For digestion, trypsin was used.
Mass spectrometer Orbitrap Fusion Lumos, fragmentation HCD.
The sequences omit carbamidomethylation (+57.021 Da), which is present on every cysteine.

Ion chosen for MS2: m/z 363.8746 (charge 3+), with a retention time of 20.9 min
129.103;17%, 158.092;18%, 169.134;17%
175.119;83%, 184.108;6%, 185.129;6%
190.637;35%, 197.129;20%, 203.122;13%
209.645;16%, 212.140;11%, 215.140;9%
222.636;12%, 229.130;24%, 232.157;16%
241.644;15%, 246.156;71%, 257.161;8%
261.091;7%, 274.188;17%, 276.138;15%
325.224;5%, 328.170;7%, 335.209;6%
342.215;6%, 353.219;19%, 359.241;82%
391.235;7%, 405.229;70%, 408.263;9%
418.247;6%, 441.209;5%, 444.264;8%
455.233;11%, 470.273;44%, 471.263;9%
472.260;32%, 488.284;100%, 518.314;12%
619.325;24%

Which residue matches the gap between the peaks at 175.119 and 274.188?
It works out to 99.069, which fits valine (V) (residue mass 99.068).

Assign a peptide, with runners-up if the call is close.
IKDNTLMVR [confident, 99%]

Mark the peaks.
y1-NH3 158.09 | y1 175.12 | y2-NH3 257.16 | y2 274.19 | y3 405.23 | y4 518.31
Probably co-isolated: M(+15.99)KPVMELAR, charge 3, m/z 364.20; its peaks: y2 246.16 | b2 276.14 | y3 359.24 | b4 472.26 | y4 488.28 | y5 619.33